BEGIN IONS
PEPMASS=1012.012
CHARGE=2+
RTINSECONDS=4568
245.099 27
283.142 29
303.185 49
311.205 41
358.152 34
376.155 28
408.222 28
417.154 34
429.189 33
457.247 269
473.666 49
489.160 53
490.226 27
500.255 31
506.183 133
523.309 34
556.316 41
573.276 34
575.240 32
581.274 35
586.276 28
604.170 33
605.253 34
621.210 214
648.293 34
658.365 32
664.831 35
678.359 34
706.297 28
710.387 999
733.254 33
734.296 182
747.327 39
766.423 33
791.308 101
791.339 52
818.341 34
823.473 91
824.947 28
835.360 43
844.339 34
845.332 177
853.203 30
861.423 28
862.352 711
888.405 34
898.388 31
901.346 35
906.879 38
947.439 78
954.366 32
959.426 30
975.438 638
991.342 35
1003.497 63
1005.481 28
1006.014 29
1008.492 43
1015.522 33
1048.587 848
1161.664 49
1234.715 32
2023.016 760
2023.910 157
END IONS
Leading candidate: DNFEDLGALPQLPGVGPQR (prob. 99%)
Chemical formula: C89H139N25O29; Theoretical neutral mass: 2022.0171 Da; Matched intensity: 77%; Bond coverage: 10 of 18; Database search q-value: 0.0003; Peptide ends: one end was not made by the enzyme; Stretches of unproven order: D1-E4, P10-Q11, P13-G14, G16-R19
Assignments: 408.222 int(PGVGP), 457.247 y4, 489.160 b4-NH3, 506.183 b4, 556.316 y5, 621.210 b5, 706.297 a6, 710.387 y7, 734.296 b6, 791.308 b7, 823.473 y8, 844.339 b8-H2O, 845.332 b8-NH3, 862.352 b8, 947.439 a9, 975.438 b9, 1003.497 parent-NH3++, 1048.587 y10, 1161.664 y11, 2023.016 parent

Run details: Protease: trypsin.